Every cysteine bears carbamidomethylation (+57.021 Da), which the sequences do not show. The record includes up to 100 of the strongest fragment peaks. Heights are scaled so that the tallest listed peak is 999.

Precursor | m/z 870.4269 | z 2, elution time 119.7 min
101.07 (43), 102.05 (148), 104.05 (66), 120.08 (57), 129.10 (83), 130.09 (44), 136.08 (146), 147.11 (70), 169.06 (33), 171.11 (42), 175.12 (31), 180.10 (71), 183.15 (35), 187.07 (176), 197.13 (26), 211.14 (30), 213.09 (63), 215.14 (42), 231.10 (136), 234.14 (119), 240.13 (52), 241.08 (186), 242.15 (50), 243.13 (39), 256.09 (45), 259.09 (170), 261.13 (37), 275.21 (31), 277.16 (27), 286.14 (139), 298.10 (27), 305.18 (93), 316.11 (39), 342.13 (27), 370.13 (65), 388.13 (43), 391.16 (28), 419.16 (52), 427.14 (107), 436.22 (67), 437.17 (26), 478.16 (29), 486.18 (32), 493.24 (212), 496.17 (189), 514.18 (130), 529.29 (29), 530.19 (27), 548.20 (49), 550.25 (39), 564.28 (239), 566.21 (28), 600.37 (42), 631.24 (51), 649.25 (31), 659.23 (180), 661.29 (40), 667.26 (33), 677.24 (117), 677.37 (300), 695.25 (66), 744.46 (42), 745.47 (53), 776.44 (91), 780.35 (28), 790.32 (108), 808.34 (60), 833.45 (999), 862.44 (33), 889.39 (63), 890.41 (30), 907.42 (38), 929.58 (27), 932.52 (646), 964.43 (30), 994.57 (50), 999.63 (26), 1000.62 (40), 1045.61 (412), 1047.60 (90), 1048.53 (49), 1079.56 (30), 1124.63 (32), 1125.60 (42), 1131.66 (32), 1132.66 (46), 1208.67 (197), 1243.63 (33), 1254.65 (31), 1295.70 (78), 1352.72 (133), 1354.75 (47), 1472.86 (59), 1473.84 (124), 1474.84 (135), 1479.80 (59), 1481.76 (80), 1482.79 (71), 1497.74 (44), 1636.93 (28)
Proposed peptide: EEEGSYLVGVLAGMASK (almost certain)
Monoisotopic mass: 1738.8448 Da | Mass error: -3.2 ppm | Share of listed intensity explained: 67% | Cleavages seen: 15 of 16 | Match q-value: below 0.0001 | Neutral mass: 1738.839 Da | Residues whose order the peaks leave open: none
Explained peaks:
833.45,y9
932.52,y10
1045.61,y11
677.37,y7
564.28,y6
493.24,y5
1208.67,y12
241.08,b2-H2O
187.07,int(EG)
259.09,b2
102.05,a1
136.08,imm Y
231.10,a2
1352.72,y14
514.18,b5-H2O
234.14,y2
677.24,b6-H2O
790.32,b7-H2O
427.14,b4-H2O
305.18,y3
776.44,y8
129.10,y1-H2O
1481.76,y15
1295.70,y13
147.11,y1
436.22,y4
695.25,b6
104.05,imm M
370.13,b3-H2O
889.39,b8-H2O
808.34,b7
242.15,int(LAG)
130.09,y1-NH3
388.13,b3
316.11,int(EEG)
169.06,int(EG-H2O)
667.26,a6
964.43,b9
277.16,int(YL)
298.10,int(EEG-H2O)
437.17,int(EGSY)

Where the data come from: The peptides result from digestion with trypsin. Data were collected with HCD fragmentation on Orbitrap Exploris 480.